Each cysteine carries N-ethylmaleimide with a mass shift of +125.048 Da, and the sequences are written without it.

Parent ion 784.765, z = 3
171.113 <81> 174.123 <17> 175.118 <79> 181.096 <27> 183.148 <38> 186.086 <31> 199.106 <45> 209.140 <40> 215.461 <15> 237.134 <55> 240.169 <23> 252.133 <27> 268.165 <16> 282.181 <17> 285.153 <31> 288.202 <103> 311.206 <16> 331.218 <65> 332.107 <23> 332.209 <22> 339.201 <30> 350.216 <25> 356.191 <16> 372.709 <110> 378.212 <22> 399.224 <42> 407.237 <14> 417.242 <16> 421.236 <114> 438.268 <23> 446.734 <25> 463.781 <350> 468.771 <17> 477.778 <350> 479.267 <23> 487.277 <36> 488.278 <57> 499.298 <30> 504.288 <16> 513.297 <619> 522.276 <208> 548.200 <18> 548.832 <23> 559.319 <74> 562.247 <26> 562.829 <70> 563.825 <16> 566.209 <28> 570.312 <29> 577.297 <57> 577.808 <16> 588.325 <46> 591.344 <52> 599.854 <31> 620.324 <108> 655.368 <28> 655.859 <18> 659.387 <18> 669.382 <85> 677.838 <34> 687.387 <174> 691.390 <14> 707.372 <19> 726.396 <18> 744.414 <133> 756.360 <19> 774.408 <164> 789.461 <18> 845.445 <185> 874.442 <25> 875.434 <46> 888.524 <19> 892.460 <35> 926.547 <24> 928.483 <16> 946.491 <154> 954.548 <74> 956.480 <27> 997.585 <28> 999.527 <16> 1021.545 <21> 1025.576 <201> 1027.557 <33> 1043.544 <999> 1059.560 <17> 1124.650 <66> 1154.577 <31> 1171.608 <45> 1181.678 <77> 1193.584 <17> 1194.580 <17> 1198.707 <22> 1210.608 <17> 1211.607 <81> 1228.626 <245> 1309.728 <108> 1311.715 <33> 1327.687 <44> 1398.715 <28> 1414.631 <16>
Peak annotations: 175.12 y1, 288.20 y2, 417.24 y3, 488.28 y4, 559.32 y5, 774.41 y7, 845.45 y8, 946.49 y9, 1043.54 y10, 522.28 y10++, 1171.61 y11, 1228.63 y12, 1327.69 y13, 1398.72 y14, 237.13 b2, 350.22 b3, 487.28 b4, 588.33 b5, 687.39 b6, 744.41 b7, 372.71 b7++, 421.24 b8++, 954.55 b9, 477.78 b9++, 1025.58 b10, 513.30 b10++, 1124.65 b11, 562.83 b11++, 1181.68 b12, 591.34 b12++, 1309.73 b13, 655.37 b13++, 928.48 y9-H2O, 1154.58 y11-NH3, 577.30 y11-H2O++, 1210.61 y12-H2O, 1211.61 y12-NH3, 332.21 b3-H2O, 570.31 b5-H2O, 669.38 b6-H2O, 726.40 b7-H2O, 468.77 b9-H2O++, 504.29 b10-H2O++, 209.14 a2, 997.59 a10, 171.11 int AV, 181.10 int PT-H2O, 186.09 int GQ, 199.11 int PT, 268.17 int GPI, 282.18 int PIA, 285.15 int VGQ, 339.20 int GPIA, 356.19 int AVGQ, 438.27 int PIAVG
Matches:
1. HVIHTVGPIAVGQPTASQAAELR: 0.99
Elemental formula: C103H170N32O31
Calculated monoisotopic mass: 2351.2710 Da
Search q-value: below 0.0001

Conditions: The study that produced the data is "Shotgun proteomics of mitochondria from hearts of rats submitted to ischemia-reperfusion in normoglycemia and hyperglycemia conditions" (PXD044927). Origin (species): Rattus norvegicus. Peptides were produced with trypsin as the protease. Instrument | Q Exactive HF.